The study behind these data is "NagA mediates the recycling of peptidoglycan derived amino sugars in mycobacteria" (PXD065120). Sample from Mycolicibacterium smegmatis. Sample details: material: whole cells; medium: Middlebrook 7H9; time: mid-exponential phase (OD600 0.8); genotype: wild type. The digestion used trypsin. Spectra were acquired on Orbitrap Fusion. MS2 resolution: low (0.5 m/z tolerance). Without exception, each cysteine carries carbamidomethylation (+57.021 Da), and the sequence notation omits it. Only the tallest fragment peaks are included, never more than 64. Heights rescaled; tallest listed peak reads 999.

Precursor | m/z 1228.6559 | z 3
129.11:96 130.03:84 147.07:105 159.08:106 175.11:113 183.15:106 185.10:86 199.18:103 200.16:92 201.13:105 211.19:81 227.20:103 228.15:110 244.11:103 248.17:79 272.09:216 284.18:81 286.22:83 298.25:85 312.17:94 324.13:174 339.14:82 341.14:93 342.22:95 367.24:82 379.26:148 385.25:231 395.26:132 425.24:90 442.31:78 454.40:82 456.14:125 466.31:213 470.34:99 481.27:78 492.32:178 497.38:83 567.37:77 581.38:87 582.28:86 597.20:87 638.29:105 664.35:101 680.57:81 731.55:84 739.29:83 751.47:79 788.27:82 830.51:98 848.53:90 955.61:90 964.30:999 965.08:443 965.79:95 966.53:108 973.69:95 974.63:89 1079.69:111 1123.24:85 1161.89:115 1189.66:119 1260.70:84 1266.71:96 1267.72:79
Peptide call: EAALIATDPERVPPLALPPEPQDAILGGLTGDAFTK
Match probability: 90%
PTMs: none
Molecular formula: C166H267N41O53
Monoisotopic mass: 3682.9458 Da
Source protein: Formamidase (MSMEI_4264, I7FH52)
Protein positions: 180-215
Taxon: Mycolicibacterium smegmatis
Peak identities: {"964.30": "y19++", "385.25": "b4", "272.09": "b3", "466.31": "y4", "395.26": "y3", "1079.69": "y11", "966.53": "y10", "183.15": "b2-H2O", "638.29": "y6", "201.13": "b2", "147.07": "y1", "244.11": "a3", "470.34": "a5", "129.11": "y1-H2O", "1266.71": "b12", "581.38": "y5", "739.29": "y7", "367.24": "b4-H2O", "1267.72": "b12 isotope", "248.17": "y2", "481.27": "b5-NH3"}